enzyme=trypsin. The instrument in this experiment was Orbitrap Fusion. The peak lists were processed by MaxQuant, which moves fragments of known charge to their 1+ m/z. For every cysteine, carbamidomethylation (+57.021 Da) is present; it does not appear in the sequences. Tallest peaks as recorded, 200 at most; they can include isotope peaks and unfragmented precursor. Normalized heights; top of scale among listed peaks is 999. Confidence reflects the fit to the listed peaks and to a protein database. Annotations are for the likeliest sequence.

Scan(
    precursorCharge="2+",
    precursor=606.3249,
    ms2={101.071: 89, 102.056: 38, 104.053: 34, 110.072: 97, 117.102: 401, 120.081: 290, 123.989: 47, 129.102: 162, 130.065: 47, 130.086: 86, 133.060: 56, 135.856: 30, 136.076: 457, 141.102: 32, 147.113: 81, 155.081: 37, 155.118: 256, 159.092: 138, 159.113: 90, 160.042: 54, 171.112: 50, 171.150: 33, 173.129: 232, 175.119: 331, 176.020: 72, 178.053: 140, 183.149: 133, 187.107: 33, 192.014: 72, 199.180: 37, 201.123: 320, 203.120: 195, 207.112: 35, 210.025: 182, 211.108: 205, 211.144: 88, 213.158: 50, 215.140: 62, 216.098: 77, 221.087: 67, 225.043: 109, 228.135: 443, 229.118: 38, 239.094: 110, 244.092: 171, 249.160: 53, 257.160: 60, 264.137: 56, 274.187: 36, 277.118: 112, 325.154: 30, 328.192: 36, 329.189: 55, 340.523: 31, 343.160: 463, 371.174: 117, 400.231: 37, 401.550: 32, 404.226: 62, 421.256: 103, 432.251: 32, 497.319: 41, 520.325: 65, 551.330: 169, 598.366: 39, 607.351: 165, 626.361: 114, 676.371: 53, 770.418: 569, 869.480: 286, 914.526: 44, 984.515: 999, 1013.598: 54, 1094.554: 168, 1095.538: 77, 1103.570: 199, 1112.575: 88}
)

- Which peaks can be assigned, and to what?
  101.071 = Q immonium; 120.081 = F immonium; 136.076 = Y immonium; 159.113 = internal SV-CO; 175.119 = y1+; 187.107 = internal SV; 211.108 = b2-NH3+; 216.098 = internal QD-CO; 228.135 = b2+; 244.092 = internal QD; 257.160 = y2-NH3+; 274.187 = y2+; 325.154 = b3-H2O+; 343.160 = b3+; 404.226 = y3-NH3+; 421.256 = y3+; 520.325 = y4+; 770.418 = y6+; 869.480 = y7+; 984.515 = y8+; 1094.554 = y9-H2O+; 1095.538 = y9-NH3+; 1112.575 = y9+

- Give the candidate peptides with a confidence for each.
  - VQDVYSVFVR: 99%

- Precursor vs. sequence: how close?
  That is an error of +0.5 ppm, since the calculated m/z is 606.3246.

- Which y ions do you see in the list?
  y1, y2, y3, y4, y6, y7, y8 and y9.

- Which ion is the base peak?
  Assignment for m/z 984.515: y8+, i.e. the last 8 residues (DVYSVFVR), charge 1+.

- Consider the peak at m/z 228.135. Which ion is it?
  That peak, m/z 228.135, is b2+: the first 2 residues (VQ), charge 1+.